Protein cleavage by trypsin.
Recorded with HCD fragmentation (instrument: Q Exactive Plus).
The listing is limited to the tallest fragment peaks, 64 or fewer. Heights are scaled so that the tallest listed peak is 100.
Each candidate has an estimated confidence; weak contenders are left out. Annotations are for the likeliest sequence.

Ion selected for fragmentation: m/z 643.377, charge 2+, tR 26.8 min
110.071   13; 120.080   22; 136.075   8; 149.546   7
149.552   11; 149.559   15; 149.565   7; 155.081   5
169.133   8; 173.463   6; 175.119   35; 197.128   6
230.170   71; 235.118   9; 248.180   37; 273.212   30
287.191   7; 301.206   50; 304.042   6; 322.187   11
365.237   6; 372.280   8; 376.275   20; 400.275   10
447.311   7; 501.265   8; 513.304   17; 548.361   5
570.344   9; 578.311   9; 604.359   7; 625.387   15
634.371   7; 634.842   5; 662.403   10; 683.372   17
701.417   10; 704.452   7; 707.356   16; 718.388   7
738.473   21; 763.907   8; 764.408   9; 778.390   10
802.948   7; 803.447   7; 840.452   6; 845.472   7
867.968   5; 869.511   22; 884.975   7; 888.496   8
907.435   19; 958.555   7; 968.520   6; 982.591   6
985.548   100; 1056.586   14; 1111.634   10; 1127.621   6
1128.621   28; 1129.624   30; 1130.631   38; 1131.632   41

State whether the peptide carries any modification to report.
Yes. Modification entry: a TMT 6/10/11-plex tag on the N-terminus.

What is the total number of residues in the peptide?
A total of 10 residues.

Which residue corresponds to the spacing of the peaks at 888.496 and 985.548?
The match is proline (P): gap 97.052, residue mass 97.053.

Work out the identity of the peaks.
985.548 y9+, 230.170 intact tag, 301.206 b1+, 175.119 y1+, 273.212 a1+, 869.511 b7+, 738.473 b6+, 625.387 b5+, 322.187 y5-H2O++, 1111.634 b9+, 888.496 y8+, 718.388 y6+, 634.371 p-H2O++, 982.591 b8+, 968.520 y9-NH3+

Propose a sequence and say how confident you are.
[TMT6plex]-APGLGLMLER (99%)

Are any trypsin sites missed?
No site was missed.

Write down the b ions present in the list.
b1, b5, b6, b7, b8 and b9.

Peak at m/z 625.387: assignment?
m/z 625.387 is assigned as b5+, that is, the first 5 residues (APGLG), charge 1+.

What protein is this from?
tRNA pseudouridine synthase 1 (CTHT_0021520, G0S3J9, Chaetomium thermophilum), residues 544 to 553.